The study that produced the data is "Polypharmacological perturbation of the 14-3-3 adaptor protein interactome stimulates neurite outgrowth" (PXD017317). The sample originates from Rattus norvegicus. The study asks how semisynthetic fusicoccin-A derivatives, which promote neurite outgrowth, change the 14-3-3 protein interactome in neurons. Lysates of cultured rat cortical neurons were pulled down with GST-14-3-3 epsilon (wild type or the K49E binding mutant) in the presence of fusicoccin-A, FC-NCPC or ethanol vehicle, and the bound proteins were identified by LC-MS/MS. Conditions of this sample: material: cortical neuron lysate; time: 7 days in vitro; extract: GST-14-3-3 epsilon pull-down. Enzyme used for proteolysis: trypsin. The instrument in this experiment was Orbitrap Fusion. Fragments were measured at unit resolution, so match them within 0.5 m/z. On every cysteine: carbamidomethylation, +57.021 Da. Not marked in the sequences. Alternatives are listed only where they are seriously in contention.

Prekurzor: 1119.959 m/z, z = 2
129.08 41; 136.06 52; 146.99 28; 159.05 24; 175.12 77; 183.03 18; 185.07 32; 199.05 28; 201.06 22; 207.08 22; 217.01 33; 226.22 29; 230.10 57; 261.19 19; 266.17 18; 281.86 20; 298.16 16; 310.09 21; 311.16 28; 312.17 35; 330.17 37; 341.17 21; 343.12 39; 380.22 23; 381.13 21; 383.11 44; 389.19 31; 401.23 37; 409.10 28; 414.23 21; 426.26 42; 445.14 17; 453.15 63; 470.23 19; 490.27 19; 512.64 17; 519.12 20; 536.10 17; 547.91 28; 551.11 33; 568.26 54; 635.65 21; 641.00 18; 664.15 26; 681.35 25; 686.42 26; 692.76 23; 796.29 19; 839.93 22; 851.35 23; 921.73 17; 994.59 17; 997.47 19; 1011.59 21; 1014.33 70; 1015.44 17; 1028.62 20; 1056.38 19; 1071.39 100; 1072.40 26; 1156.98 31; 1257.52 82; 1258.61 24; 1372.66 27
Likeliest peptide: ESLAYSESDWGPSFDDYDR
Conf.: very high, 99%
PTMs: none; Theoretical neutral mass: 2237.9025 Da; Matched intensity: 44%; Bonds covered: 10 of 18; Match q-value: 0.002; Protein: Serine/threonine-protein kinase PAK 5 (Pak5, D4A280); Species: Rattus norvegicus; Measured neutral mass: 2237.903 Da
Assignments: [(175.12, "y1"), (453.15, "y3"), (568.26, "y4"), (1014.33, "y8"), (1071.39, "y9"), (1257.52, "y10"), (1372.66, "y11"), (217.01, "b2"), (330.17, "b3"), (401.23, "b4"), (997.47, "y8-17"), (199.05, "b2-18"), (312.17, "b3-18"), (383.11, "b4-18"), (136.06, "Y immonium"), (159.05, "W immonium"), (1015.44, "y8 isotope"), (1072.40, "y9 isotope"), (1258.61, "y10 isotope")]